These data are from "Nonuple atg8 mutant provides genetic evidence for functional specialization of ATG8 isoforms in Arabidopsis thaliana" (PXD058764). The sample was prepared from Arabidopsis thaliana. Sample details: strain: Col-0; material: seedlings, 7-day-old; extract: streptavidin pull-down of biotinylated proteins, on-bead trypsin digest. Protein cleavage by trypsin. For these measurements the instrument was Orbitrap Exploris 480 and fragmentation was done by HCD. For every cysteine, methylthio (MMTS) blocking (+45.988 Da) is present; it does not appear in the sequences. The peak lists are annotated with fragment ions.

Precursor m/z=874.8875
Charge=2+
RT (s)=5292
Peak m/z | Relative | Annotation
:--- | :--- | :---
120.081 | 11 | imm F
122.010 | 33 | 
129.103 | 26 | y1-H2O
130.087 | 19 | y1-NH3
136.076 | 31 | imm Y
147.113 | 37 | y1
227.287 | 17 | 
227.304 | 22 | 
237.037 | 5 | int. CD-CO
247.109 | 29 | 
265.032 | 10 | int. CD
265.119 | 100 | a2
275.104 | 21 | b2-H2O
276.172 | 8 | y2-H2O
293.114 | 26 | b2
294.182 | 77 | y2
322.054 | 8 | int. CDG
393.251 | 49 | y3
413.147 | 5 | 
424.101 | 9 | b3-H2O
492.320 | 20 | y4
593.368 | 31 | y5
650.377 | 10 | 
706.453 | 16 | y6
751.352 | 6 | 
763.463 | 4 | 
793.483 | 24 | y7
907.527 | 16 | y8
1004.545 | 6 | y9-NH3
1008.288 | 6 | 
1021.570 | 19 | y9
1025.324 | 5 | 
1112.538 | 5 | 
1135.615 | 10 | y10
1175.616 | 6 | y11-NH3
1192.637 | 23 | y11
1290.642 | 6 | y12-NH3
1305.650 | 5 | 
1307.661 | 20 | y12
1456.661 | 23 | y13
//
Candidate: EYCDGNNNSLTVVFK, 0.99
Explained intensity: 81%
Bond coverage: 13 of 14
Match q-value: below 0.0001
Residues whose order the peaks leave open: E1-Y2